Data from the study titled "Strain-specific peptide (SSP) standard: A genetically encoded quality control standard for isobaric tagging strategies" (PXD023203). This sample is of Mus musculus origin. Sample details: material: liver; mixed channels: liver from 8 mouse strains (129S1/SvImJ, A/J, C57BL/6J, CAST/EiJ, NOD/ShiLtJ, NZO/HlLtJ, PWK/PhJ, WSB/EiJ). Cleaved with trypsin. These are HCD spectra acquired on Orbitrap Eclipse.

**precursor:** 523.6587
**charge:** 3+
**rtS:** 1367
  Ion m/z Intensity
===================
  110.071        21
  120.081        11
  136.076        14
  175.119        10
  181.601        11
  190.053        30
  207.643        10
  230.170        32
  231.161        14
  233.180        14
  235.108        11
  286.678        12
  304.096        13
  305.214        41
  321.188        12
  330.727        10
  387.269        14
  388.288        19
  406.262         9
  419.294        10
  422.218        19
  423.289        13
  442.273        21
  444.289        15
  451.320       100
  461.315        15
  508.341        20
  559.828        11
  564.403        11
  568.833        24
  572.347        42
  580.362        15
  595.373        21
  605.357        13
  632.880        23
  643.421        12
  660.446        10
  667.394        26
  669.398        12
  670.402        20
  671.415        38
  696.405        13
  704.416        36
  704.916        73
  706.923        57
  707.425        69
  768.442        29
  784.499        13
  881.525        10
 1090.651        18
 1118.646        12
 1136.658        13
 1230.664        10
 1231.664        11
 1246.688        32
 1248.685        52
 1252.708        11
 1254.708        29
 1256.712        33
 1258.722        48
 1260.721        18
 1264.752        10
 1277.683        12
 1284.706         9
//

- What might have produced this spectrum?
  [TMTpro]-RQVLTSEK[TMTpro]
Est. probability: 99%
Competing matches: none in contention

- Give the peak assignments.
  451.320 y1 | 580.362 y2 | 667.394 y3 | 768.442 y4 | 881.525 y5 | 461.315 b1 | 231.161 b1^2 | 1118.646 b7 | 559.828 b7^2 | 1090.651 y7-H2O | 572.347 b2-NH3 | 286.678 b2-NH3^2 | 671.415 b3-NH3 | 784.499 b4-NH3 | 660.446 a3 | 305.214 whole tag